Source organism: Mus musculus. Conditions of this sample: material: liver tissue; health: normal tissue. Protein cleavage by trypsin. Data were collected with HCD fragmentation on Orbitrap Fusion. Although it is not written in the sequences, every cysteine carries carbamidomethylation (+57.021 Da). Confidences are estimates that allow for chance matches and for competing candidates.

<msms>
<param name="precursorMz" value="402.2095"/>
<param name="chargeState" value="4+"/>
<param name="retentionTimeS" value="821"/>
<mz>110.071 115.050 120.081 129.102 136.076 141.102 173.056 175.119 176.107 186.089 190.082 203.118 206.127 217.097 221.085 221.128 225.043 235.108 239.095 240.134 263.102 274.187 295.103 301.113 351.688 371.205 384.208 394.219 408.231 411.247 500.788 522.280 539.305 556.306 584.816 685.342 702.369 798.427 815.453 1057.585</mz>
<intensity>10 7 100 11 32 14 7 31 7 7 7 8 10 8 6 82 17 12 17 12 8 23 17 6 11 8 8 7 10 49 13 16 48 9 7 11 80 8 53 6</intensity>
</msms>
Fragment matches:
175.119  y(1)
274.187  y(2)
411.247  y(3)
206.127  y(3)^2+
539.305  y(4)
702.369  y(5)
351.688  y(5)^2+
815.453  y(6)
408.231  y(6)^2+
1057.585  y(7)
394.219  y(3)-NH3
522.280  y(4)-NH3
685.342  y(5)-NH3
798.427  y(6)-NH3
584.816  y(8)-NH3^2+
221.128  a(2)
173.056  internal-DG
186.089  internal-GQ
235.108  internal-FD-CO
263.102  internal-FD
301.113  internal-DGQ
371.205  internal-QK[GG]
110.071  Imm-H
120.081  Imm-F
136.076  Imm-Y
Peptide candidates:
- TFDGQK[GG]LYQHVR: very strong, 99%
Modified residues: a diglycine remnant of ubiquitin on K6
Elemental formula: C71H108N22O21
Monoisotopic mass: 1604.8059 Da
Intensity explained: 80%
Source protein: Long-chain fatty acid transport protein 5 (Slc27a5, Q4LDG0)
Residues: 605-616
Protein's organism: Mus musculus
Residues whose order the peaks leave open: T1-Q5